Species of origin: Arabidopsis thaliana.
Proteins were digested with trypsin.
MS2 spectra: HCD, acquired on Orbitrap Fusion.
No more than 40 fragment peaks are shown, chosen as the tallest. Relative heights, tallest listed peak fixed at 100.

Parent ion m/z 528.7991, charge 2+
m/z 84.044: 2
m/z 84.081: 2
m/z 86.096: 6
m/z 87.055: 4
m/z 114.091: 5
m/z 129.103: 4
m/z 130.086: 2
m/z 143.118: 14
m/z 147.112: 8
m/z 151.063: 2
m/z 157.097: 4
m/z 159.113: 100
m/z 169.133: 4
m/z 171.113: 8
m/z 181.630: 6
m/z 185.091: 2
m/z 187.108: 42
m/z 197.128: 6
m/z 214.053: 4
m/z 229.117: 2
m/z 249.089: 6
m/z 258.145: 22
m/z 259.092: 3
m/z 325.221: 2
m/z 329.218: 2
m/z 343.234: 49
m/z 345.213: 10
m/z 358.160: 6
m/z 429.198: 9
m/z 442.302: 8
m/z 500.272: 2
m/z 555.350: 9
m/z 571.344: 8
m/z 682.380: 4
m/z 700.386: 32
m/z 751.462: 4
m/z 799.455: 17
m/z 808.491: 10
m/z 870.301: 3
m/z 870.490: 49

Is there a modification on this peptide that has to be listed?
No.

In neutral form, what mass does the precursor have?
M = (m/z − 1.00728) × 2 = 1055.584 Da.

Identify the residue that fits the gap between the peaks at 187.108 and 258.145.
Between the peaks lies a gap of 71.037, matching alanine (A), for which the residue mass is 71.037.

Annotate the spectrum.
147.112 = y1 | 343.234 = y3 | 442.302 = y4 | 571.344 = y5 | 700.386 = y6 | 799.455 = y7 | 870.490 = y8 | 187.108 = b2 | 258.145 = b3 | 129.103 = y1-H2O | 130.086 = y1-NH3 | 325.221 = y3-H2O | 682.380 = y6-H2O | 159.113 = a2 | 143.118 = int(VA-CO) | 169.133 = int(VP-CO) | 171.113 = int(VA) | 197.128 = int(VP) | 229.117 = int(VE) | 259.092 = int(EE) | 358.160 = int(VEE) | 429.198 = int(AVEE) | 84.044 = Imm-E-H2O | 84.081 = Imm-K-NH3

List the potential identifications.
SVAVEEVPVK
Assignment confidence: 99%

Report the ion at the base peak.
The signal at m/z 159.113 corresponds to a2, namely the first 2 residues (SV), charge 1+, minus CO.

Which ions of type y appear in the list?
y1, y3, y4, y5, y6, y7 and y8.

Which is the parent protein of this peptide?
Light-harvesting complex-like protein 3 isotype 2, chloroplastic (LIL3.2, Q6NKS4), residues 61 to 70 (not unique: other genes encoding it, 1).